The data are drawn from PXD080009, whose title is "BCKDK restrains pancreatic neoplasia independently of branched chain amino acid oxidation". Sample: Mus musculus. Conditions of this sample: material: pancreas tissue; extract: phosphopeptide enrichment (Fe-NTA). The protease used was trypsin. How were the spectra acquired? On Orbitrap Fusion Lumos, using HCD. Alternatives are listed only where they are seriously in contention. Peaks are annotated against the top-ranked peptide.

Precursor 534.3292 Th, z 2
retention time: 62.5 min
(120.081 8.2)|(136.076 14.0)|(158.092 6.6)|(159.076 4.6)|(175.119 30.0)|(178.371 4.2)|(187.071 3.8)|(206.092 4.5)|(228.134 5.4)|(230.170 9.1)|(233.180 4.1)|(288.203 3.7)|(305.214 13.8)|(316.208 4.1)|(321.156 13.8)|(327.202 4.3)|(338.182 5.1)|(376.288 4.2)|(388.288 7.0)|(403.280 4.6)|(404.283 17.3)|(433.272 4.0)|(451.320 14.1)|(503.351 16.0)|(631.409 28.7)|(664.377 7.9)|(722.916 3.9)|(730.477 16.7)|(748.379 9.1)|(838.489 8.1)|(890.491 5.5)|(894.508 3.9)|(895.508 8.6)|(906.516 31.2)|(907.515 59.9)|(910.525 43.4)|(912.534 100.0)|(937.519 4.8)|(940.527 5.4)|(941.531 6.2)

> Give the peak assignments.
y1 at 175.119 | y2 at 338.182 | y6 at 664.377 | b1 at 404.283 | b2 at 503.351 | b4 at 631.409 | b5 at 730.477 | y1-NH3 at 158.092 | y2-NH3 at 321.156 | a1 at 376.288 | VGA internal at 228.134 | VGAV internal at 327.202 | immonium Y at 136.076 | cleaved tag at 305.214

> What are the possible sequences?
[TMTpro]-VVGAVYR - 0.98

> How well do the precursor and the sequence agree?
Compared with the calculated m/z (534.3303), the error amounts to -2.0 ppm.

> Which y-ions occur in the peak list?
y1, y2 and y6.